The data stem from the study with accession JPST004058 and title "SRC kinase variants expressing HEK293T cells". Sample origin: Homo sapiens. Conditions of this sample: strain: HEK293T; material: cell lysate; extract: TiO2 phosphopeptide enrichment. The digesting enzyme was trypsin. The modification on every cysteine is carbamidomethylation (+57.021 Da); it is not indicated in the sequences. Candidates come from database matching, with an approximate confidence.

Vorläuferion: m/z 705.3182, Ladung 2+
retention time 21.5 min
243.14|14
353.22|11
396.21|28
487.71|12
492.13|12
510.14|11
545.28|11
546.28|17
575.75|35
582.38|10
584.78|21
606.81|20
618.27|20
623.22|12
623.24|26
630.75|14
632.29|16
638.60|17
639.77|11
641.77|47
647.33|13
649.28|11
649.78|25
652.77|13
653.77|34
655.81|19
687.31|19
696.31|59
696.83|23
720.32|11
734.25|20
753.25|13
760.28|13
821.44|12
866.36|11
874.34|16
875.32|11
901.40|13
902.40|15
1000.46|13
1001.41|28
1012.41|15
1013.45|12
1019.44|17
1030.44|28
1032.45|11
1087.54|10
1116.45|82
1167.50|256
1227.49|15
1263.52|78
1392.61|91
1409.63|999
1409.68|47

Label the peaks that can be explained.
y4 545.28
y6 +Y[Phospho]I 901.40
y7 +E 1030.44
y8 +H 1167.50
b8 1116.45
b9 +F 1263.52
y8-NH3^2 575.75
y9-H2O^2 639.77
b5-H2O 734.25
p-H2O^2 696.31
p 1409.63
int(HEY[Phospho]-H2O) 492.13
int(HEY[Phospho]) 510.14
int(HEY[Phospho]I) 623.22

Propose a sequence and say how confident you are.
1. LEHEY[Phospho]IHNFK | 99%

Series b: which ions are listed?
b8 and b9.

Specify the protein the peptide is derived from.
Microtubule-associated protein RP/EB family member 2 (MAPRE2, Q15555), residues 110 to 119 (other genes whose proteins hold it: 1).